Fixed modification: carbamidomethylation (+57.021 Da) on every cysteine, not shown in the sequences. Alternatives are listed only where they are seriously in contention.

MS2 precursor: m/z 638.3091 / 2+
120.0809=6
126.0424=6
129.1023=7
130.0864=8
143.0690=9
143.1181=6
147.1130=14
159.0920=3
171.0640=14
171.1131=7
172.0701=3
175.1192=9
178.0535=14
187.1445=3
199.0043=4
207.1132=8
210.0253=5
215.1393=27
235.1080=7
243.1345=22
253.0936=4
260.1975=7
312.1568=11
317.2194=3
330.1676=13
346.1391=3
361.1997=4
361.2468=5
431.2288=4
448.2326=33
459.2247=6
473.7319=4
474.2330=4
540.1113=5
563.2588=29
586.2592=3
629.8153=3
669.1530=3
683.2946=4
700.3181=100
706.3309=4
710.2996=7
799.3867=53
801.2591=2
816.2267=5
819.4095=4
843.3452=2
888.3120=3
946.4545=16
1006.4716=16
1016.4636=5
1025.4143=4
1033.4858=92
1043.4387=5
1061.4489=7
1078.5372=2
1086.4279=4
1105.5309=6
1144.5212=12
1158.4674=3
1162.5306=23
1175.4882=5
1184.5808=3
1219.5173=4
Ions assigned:
m/z 120.0809: immonium F
m/z 159.0920: immonium W
m/z 175.1192: y_1+
m/z 207.1132: int. SF-CO
m/z 215.1393: a_2+
m/z 235.1080: int. SF
m/z 243.1345: b_2+
m/z 253.0936: int. HD
m/z 312.1568: b_3-H2O+
m/z 330.1676: b_3+
m/z 361.1997: y_2+
m/z 448.2326: y_3+
m/z 459.2247: b_4-H2O+
m/z 473.7319: y_7++
m/z 474.2330: y_7++ isotope
m/z 563.2588: y_4+
m/z 683.2946: y_5-NH3+
m/z 700.3181: y_5+
m/z 799.3867: y_6+
m/z 946.4545: y_7+
m/z 1016.4636: y_8-NH3+
m/z 1033.4858: y_8+
m/z 1144.5212: y_9-H2O+
m/z 1162.5306: y_9+
Top hit: LESFVHDSWR (near certain)
Chemical formula: C58H82N16O17 | Precursor error: -0.6 ppm | Intensity explained: 69% | Backbone bonds with an ion: 9 of 9 | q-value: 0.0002 | Order not fixed by the main ion series: none

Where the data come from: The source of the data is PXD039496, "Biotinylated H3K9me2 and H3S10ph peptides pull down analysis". This sample is of Mus musculus origin. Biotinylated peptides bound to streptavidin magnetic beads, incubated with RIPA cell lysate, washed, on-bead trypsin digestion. Protease used: trypsin. Spectrometer: Orbitrap Fusion Lumos. Fragment peaks have been charge-reduced to 1+ wherever their charge could be determined.